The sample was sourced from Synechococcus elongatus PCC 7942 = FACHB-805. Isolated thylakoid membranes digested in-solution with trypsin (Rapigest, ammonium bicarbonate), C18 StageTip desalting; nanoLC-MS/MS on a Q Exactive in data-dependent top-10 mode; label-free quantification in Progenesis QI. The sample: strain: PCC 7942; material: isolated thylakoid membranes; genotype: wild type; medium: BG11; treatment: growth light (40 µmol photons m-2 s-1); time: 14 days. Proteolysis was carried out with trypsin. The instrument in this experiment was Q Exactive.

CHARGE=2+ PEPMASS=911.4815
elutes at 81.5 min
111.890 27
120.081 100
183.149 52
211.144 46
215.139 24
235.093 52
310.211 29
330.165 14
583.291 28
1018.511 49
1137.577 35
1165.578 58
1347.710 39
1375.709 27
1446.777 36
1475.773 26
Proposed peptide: RLPNFFENFPIVLTD
Match confidence: 0.90
Elemental formula: C87H128N20O23; Calculated monoisotopic mass: 1820.9461 Da; Precursor error: +1.3 ppm; Intensity explained: 80%; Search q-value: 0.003; Protein match: Photosystem II CP47 reaction center protein (psbB, P31094); Location: 358-372; Termini: one end was not made by the enzyme; Order taken from the database: R1-N8, P10-I11, V12-L13, T14-D15
Labelled peaks:
111.890 27 unassigned
120.081 100 immonium F
183.149 52 int LP-CO
211.144 46 int LP
215.139 24 int LT
235.093 52 y(2)
310.211 29 int PIV
330.165 14 y(3)-H2O
583.291 28 b(9)++
1018.511 49 b(8)
1137.577 35 a(9)
1165.578 58 b(9)
1347.710 39 unassigned
1375.709 27 b(11)
1446.777 36 unassigned
1475.773 26 unassigned